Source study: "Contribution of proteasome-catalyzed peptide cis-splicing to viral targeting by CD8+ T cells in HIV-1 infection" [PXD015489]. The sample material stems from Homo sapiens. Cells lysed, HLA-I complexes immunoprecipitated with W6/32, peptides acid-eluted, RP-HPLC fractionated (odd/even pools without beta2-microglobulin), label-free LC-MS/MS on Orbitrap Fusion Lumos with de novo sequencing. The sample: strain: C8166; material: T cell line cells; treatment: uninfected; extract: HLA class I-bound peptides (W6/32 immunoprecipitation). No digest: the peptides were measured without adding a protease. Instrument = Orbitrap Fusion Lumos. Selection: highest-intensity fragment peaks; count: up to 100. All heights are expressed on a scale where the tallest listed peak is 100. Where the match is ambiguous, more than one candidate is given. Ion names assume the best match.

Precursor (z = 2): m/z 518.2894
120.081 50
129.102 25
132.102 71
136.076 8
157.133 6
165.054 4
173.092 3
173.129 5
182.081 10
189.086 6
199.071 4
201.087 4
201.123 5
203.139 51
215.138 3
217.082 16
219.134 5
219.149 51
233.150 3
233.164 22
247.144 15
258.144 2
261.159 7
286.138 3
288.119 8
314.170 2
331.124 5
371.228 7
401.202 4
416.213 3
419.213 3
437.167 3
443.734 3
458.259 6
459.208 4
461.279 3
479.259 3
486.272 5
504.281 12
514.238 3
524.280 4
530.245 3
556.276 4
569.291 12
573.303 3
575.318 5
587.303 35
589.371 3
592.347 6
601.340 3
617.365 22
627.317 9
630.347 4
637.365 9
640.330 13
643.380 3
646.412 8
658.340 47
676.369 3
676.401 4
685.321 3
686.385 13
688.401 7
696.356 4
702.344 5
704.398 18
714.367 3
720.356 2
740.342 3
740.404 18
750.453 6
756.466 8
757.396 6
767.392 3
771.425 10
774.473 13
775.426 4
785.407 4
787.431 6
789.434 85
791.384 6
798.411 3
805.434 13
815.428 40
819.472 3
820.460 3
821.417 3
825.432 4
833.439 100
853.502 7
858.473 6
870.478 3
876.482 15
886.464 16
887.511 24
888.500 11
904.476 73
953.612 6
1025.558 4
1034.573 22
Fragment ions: 132.102 = y1 +L; 203.139 = y2 +A; 419.213 = y4 +SE; 789.434 = y7 +KEL; 888.500 = y8 +V; 247.144 = b2 +FV; 504.281 = b4 +KE; 617.365 = b5 +L; 704.398 = b6 +S; 833.439 = b7 +E; 904.476 = b8 +A; 314.170 = y3-H2O; 401.202 = y4-H2O; 771.425 = y7-H2O; 486.272 = b4-H2O; 686.385 = b6-H2O; 815.428 = b7-H2O; 886.464 = b8-H2O; 443.734 = b8-H2O++; 219.149 = a2; 589.371 = a5; 676.401 = a6; 876.482 = a8; 173.092 = EA-CO internal; 173.129 = LS-CO internal; 189.086 = SE-CO internal; 199.071 = SE-H2O internal; 201.087 = EA internal; 201.123 = LS internal; 217.082 = SE internal; 258.144 = KE internal; 288.119 = SEA internal; 371.228 = KEL internal; 458.259 = KELS internal; 459.208 = ELSE internal; 120.081 = imm(F)
Ranked matches:
  FVKELSEAL: very strong
PTMs: none | Molecular formula: C48H78N10O15 | Bond coverage: 7 of 8 | From protein: Glycine--tRNA ligase (GARS1, P41250) | Protein positions: 630-638 | Precursor neutral mass: 1034.564 Da